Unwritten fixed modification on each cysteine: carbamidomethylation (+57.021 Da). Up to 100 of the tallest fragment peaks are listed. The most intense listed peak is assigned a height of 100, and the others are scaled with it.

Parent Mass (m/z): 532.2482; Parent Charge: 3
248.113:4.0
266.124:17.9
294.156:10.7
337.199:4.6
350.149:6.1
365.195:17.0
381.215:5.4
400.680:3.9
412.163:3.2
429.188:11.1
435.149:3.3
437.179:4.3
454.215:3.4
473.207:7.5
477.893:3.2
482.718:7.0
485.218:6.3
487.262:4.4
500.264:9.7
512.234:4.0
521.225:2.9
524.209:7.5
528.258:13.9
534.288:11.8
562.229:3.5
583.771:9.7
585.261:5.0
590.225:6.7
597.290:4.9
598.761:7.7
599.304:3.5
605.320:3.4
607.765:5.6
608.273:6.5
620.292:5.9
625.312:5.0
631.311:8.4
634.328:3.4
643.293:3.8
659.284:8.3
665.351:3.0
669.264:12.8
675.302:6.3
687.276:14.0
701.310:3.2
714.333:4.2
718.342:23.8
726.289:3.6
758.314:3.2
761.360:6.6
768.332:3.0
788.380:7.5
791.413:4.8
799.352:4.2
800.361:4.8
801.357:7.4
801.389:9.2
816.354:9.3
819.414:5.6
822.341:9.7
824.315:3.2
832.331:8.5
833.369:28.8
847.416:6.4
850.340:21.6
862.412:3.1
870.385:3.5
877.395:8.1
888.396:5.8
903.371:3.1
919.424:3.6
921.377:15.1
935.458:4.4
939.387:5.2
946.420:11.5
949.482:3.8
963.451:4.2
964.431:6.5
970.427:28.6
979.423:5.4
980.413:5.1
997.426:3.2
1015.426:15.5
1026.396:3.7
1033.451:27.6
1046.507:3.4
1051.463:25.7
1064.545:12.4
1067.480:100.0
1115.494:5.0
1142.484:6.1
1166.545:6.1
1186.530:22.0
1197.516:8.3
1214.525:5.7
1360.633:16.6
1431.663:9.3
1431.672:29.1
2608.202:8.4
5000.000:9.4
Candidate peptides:
1. YAGHVPHDSAYYSK 0.70
2. YAGHVPHDASYYSK 0.05
The peaks leave doubt about the order of one residue pair.
Matched peaks for the leading candidate: 631.311 = y5; 718.342 = y6; 833.369 = y7; 970.427 = y8; 1067.480 = y9; 1166.545 = y10; 583.771 = y10++; 1360.633 = y12; 454.215 = y12+++; 1431.663 = y13; 477.893 = y13+++; 429.188 = b4; 528.258 = b5; 625.312 = b6; 877.395 = b8; 964.431 = b9; 482.718 = b9++; 701.310 = y6-NH3; 946.420 = b9-H2O; 500.264 = a5; 266.124 = internal AGH; 294.156 = internal GHV; 350.149 = internal PHD; 365.195 = internal AGHV; 437.179 = internal PHDS

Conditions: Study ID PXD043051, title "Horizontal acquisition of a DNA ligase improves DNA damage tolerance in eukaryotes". Material from Adineta vaga was analysed. Soluble protein extraction by Dounce lysis, dialysis, FASP tryptic digestion, nanoUHPLC (C18 25 cm) on timsTOF Pro (Bruker) nanoLC-MS/MS. Recorded for this sample: material: whole animal soluble protein extract. Peptides were produced with trypsin as the protease. Instrument used: timsTOF Pro.